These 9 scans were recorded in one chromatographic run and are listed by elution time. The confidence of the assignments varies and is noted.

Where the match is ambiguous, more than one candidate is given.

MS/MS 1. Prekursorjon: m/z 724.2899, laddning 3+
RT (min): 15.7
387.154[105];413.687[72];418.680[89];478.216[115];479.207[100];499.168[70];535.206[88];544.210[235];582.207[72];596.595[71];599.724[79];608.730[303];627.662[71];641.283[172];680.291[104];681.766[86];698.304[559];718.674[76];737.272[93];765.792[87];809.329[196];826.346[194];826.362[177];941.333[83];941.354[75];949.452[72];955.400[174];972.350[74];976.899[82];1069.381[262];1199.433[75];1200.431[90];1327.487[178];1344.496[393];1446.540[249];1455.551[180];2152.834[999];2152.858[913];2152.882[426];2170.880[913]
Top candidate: QVTRDY[Phospho]DEEEQGYDSEK
Match confidence: 90%
Elemental formula: C86H128N23O41P; Mass error: +4.7 ppm; Cleavages seen: 7 of 16; Protein: Serine/arginine-rich splicing factor 11 (SRSF11, Q05519); Protein positions: 420-436; Taxon: Homo sapiens; Observed mass: 2169.848 Da
Ions assigned: 387.15 -> EEQ internal | 413.69 -> y7++ | 478.22 -> y4 | 535.21 -> b8-H2O++ | 544.21 -> b8++ | 599.72 -> b9-H2O++ | 608.73 -> b9++ | 641.28 -> y5 | 680.29 -> y6-H2O | 698.30 -> y6 | 737.27 -> b11++ | 765.79 -> b12++ | 809.33 -> y7-NH3 | 826.36 -> y7 | 941.33 -> b7-NH3 | 955.40 -> y8 | 972.35 -> y15++ | 1069.38 -> b8-H2O | 1199.43 -> b9-NH3 | 1200.43 -> b9-NH3 M+1 | 1327.49 -> b10-H2O | 1455.55 -> b11-H2O

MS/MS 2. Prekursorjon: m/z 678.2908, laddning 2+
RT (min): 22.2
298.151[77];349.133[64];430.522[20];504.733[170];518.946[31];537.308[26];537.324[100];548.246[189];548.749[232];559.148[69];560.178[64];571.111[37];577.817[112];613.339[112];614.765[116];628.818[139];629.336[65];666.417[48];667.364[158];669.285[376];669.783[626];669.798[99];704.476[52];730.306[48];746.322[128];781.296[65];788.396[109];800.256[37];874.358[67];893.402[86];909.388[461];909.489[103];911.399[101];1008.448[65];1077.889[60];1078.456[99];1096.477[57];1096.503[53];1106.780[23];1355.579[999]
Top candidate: EMSVYEAY[Phospho]RK
Match confidence: 60%
Not ruled out: EMSVY[Phospho]EAYRK 30%
The site of the modification is ambiguous.
Protein: Plectin (PLEC, Q15149); Protein positions: 4288-4297; Taxon: Homo sapiens; Observed mass: 1354.567 Da
Ions assigned (first sequence): 504.73 -> y7++ | 548.25 -> y8++ | 548.75 -> y8++ M+1 | 669.29 -> precursor-H2O++ | 669.78 -> precursor-NH3++ | 746.32 -> y5 | 909.39 -> y6 | 1008.45 -> y7 | 1078.46 -> y8-NH3

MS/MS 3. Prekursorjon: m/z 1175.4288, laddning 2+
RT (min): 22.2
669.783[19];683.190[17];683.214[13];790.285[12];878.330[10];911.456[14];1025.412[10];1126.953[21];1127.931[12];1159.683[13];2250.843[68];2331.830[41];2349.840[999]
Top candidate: NMGGPY[Phospho]GGGNYGPGGSGGSGGY[Phospho]GGR
Match confidence: 25%
Not ruled out: NMGGPY[Phospho]GGGNYGPGGSGGS[Phospho]GGYGGR 10%; NMGGPYGGGNY[Phospho]GPGGSGGSGGY[Phospho]GGR 5%
The site of the modification is ambiguous.
Observed mass: 2348.843 Da
Ions assigned (first sequence): 683.19 -> b6-NH3 | 790.29 -> y8 | 2349.84 -> precursor

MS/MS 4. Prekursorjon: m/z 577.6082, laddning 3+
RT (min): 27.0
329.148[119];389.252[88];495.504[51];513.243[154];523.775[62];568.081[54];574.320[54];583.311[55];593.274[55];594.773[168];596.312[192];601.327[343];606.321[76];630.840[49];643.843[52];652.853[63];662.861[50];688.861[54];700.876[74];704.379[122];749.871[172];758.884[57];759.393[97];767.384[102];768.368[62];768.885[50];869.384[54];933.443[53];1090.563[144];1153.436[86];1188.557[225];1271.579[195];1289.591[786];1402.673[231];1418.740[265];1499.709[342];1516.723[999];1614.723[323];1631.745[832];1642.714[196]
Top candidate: VDNLTYRTS[Phospho]PDTLR
Match confidence: 85%
Not ruled out: VDNLTYRT[Phospho]SPDTLR 10%
The site of the modification is ambiguous.
Elemental formula: C70H116N21O28P; Mass error: -0.5 ppm; Cleavages seen: 9 of 13; Protein: Serine/arginine-rich splicing factor 2 (SRSF2, Q01130); Protein positions: 18-31; Taxon: Homo sapiens; Observed mass: 1729.803 Da
Ions assigned (first sequence): 329.15 -> b3 | 389.25 -> y3 | 513.24 -> y8++ | 583.31 -> y5-H2O | 594.77 -> y9++ | 596.31 -> y10-H3PO4++ | 601.33 -> y5 | 652.85 -> y11-H3PO4++ | 767.38 -> y13-H3PO4++ | 869.38 -> y7 | 1090.56 -> y9-H3PO4 | 1188.56 -> y9 | 1271.58 -> y10-H2O | 1289.59 -> y10 | 1402.67 -> y11 | 1418.74 -> y12-H3PO4 | 1499.71 -> y12-NH3 | 1516.72 -> y12 | 1614.72 -> y13-NH3 | 1631.75 -> y13

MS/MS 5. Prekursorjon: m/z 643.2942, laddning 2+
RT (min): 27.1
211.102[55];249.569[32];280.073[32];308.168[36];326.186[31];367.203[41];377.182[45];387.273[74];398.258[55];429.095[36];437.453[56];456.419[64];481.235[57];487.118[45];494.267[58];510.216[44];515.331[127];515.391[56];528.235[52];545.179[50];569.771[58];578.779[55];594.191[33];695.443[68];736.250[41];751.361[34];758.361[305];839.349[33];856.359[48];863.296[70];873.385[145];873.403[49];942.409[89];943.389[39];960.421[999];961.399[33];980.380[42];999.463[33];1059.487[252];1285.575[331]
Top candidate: EPVSDY[Phospho]QVLR
Match confidence: 99%
Elemental formula: C53H85N14O21P; Mass error: -1.0 ppm; Cleavages seen: 7 of 9; Protein: Transcription initiation factor TFIID subunit 8 (TAF8, Q7Z7C8); Protein positions: 167-176; Taxon: Homo sapiens; Observed mass: 1284.574 Da
Ions assigned: 387.27 -> y3 | 510.22 -> b5-H2O | 515.33 -> y4 | 528.24 -> b5 | 569.77 -> y9-H2O++ | 578.78 -> y9++ | 758.36 -> y5 | 856.36 -> y6-NH3 | 873.39 -> y6 | 942.41 -> y7-H2O | 943.39 -> y7-NH3 | 960.42 -> y7 | 980.38 -> b8-H2O | 1059.49 -> y8

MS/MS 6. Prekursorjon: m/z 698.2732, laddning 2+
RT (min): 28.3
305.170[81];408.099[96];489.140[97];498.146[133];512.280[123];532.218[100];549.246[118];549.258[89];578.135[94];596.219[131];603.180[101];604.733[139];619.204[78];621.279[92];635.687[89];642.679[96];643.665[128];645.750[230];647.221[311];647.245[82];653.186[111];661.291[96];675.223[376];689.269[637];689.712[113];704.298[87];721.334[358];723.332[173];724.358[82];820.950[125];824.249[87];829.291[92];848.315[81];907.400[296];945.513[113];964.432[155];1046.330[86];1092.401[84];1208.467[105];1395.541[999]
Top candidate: STY[Phospho]GWTANMER
Match confidence: 45%
Not ruled out: ST[Phospho]YGWTANMER 30%; S[Phospho]TYGWTANMER 25%
The site of the modification is ambiguous.
Observed mass: 1394.532 Da
Ions assigned (first sequence): 489.14 -> b4 | 532.22 -> y4-NH3 | 549.25 -> y4 | 645.75 -> y10-H2O++ | 647.22 -> a5 | 675.22 -> b5 | 689.27 -> precursor-H2O++ | 704.30 -> y6-NH3 | 721.33 -> y6 | 829.29 -> b7-H2O | 907.40 -> y7 | 964.43 -> y8 | 1092.40 -> b9 | 1395.54 -> precursor

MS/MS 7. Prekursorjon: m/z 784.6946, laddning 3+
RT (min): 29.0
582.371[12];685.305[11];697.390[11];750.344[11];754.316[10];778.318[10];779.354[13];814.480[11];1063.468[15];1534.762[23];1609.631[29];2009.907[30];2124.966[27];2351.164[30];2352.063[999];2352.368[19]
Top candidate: NIDDGTSDRPY[Phospho]SHALVAGIDR
Match confidence: 75%
Not ruled out: NIDDGTSDRPYS[Phospho]HALVAGIDR 10%
The site of the modification is ambiguous.
Protein: Large ribosomal subunit protein eL27 (RPL27, P61353); Protein positions: 28-48; Taxon: Homo sapiens; Observed mass: 2351.062 Da
Ions assigned (first sequence): 814.48 -> y8 | 1534.76 -> y13 | 1609.63 -> b14 | 2009.91 -> y18 | 2124.97 -> y19 | 2352.06 -> precursor

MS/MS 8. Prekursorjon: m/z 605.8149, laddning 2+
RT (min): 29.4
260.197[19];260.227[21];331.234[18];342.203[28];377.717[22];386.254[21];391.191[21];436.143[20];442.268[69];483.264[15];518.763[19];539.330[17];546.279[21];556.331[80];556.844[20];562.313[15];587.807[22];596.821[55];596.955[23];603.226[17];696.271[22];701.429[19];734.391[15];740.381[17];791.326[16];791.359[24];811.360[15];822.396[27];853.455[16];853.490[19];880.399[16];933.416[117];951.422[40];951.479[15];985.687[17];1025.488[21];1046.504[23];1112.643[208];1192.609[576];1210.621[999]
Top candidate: ERS[Phospho]GVSLAALK
Match confidence: 50%
Not ruled out: ERSGVS[Phospho]LAALK 40%
The site of the modification is ambiguous.
Observed mass: 1209.615 Da
Ions assigned (first sequence): 260.20 -> y2 | 331.23 -> y3 | 696.27 -> b6 | 853.46 -> b9-H3PO4 | 880.40 -> b8 | 933.42 -> b9-H2O | 951.42 -> b9 | 1046.50 -> b10-H2O | 1210.62 -> precursor

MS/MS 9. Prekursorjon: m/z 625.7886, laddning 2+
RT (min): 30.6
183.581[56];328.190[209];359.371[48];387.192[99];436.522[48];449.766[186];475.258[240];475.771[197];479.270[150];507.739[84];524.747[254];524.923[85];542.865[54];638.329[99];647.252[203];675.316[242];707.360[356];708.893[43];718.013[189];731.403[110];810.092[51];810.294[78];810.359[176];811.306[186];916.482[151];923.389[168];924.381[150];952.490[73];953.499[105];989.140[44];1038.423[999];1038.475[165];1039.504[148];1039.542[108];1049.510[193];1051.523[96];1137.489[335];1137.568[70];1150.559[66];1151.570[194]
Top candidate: LVDLYY[Phospho]QEK
Match confidence: 90%
Not ruled out: LVDLY[Phospho]YQEK 5%
The site of the modification is ambiguous.
Elemental formula: C55H84N11O20P; Mass error: -0.4 ppm; Cleavages seen: 5 of 8; Protein: Superkiller complex protein 3 (SKIC3, Q6PGP7); Protein positions: 122-130; Taxon: Homo sapiens; Observed mass: 1249.563 Da
Ions assigned (first sequence): 328.19 -> b3 | 387.19 -> y3-NH3 | 647.25 -> y4 | 810.29 -> y5 | 923.39 -> y6 | 1038.42 -> y7 | 1137.49 -> y8

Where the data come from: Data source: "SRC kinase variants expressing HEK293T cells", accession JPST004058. The sample was obtained from Homo sapiens. Enzyme used for proteolysis: trypsin.